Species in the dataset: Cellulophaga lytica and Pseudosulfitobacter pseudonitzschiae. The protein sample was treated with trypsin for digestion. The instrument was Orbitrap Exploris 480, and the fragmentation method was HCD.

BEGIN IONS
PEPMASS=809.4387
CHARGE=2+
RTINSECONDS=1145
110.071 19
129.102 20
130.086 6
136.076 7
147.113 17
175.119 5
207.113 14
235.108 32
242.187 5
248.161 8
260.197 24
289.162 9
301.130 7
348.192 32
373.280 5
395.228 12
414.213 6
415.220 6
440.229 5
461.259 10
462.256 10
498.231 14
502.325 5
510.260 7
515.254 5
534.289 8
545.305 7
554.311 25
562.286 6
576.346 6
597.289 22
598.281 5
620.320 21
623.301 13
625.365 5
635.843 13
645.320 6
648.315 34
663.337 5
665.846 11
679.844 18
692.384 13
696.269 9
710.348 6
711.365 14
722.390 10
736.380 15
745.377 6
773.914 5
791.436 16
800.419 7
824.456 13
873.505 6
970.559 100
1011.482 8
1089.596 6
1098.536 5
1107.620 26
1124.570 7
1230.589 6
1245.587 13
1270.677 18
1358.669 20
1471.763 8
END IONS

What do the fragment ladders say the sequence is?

The precursor ion at m/z 809.4387 carries charge 2+, so its neutral mass is 1616.863 Da.

y ions, from the C-terminus, starting at water plus a proton (19.018):
y1 147.113: +128.095 = K
y2 260.197: +113.084 = L/I
y3 373.280: +113.083 = L/I
y4 502.325: +129.045 = E
y 873.505: +371.180 = a gap, left open
y 970.559: +97.054 = P
y 1107.620: +137.061 = H
y 1270.677: +163.057 = Y
Delta mass, final y ion to intact peptide (MH+): 347.19 = a gap, left open

b ions read from the N-terminal end; the starting point is a proton (1.007):
b2 235.108: +234.101 = perhaps A + Y, or F + S, or H + P (order unknown)
b3 348.192: +113.084 = L/I
b5 648.315: +300.123 = perhaps H + Y, or N + W (order unknown)
b6 745.377: +97.062 = P
b 1245.587: +500.210 = a gap, left open
b 1358.669: +113.082 = L/I
b 1471.763: +113.094 = L/I
From the end of the b ladder to the whole peptide (MH+, less water): 128.10 = K

Together the steps give {234.101}LYHP{371.180}ELLK, with each open stretch written as its mass. L = Leu or Ile.

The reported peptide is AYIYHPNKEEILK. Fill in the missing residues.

234.101 Da is AY, whose residues add up to 234.100.
371.180 Da is NKE, whose residues add up to 371.180.
The whole peptide comes to 1616.856 Da, against 1616.863 measured.

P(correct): 0.99
What each peak is: 970.559 is y8+; 648.315 is b5+; 235.108 is b2+; 348.192 is b3+; 1107.620 is y9+; 554.311 is y9++; 260.197 is y2+; 620.320 is a5+; 129.102 is y1-H2O+; 1358.669 is b11+; 110.071 is Imm-H; 679.844 is b11++; 1270.677 is y10+; 147.113 is y1+; 736.380 is b12++; 207.113 is a2+; 711.365 is internal-PNKEEI; 623.301 is b10++; 1245.587 is b10+; 692.384 is y11++; 635.843 is y10++; 1471.763 is b12+; 800.419 is parent-H2O++; 136.076 is Imm-Y; 301.130 is internal-YH; 545.305 is y9-H2O++; 873.505 is y7+; 745.377 is b6+; 130.086 is y1-NH3+; 1089.596 is y9-H2O+; 414.213 is internal-IYH; 598.281 is internal-PNKEE; 773.914 is y12++; 242.187 is y2-H2O+; 502.325 is y4+; 373.280 is y3+; 1098.536 is b9-H2O+